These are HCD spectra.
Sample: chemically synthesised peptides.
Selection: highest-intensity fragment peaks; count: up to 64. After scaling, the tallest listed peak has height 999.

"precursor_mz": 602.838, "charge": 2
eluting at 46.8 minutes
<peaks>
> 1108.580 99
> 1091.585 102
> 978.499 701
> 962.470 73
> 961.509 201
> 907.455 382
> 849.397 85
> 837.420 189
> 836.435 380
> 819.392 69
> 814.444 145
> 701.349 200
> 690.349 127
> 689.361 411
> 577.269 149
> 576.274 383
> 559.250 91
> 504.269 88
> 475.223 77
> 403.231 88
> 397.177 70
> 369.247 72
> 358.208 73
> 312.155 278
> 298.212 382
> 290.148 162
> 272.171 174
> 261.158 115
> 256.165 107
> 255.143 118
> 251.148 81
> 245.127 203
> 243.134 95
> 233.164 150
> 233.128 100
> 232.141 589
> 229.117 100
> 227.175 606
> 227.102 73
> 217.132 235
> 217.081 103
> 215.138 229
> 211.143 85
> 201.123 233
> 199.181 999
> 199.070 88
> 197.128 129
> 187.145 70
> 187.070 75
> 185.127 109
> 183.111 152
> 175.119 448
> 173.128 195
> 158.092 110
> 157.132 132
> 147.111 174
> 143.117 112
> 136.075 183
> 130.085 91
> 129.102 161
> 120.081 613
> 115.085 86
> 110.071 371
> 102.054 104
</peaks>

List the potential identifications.
LLAAFLTQDGR
Chance of being right: 99%

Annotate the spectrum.
199.18 [a2], 978.50 [y9], 120.08 [immonium F], 227.18 [b2], 232.14 [y2], 175.12 [y1], 689.36 [y6], 576.27 [y5], 907.46 [y8], 298.21 [b3], 836.44 [y7], 215.14 [internal LT], 290.15 [internal AAF], 233.16 [internal FL-CO], 157.13 [internal LA-CO], 197.13 [internal LT-H2O], 261.16 [internal FL], 158.09 [y1-NH3], 185.13 [internal LA], 256.17 [internal LAA], 1091.59 [y10], 559.25 [y5-NH3], 403.23 [internal LAAF], 475.22 [y4], 369.25 [b4], 187.15 [internal LT-CO], 819.39 [y7-NH3]

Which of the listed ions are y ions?
y1, y2, y4, y5, y6, y7, y8, y9 and y10.

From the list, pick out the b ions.
b2, b3 and b4.

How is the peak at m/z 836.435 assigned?
The peak at m/z 836.435 is y7: the last 7 residues (FLTQDGR), charge 1+.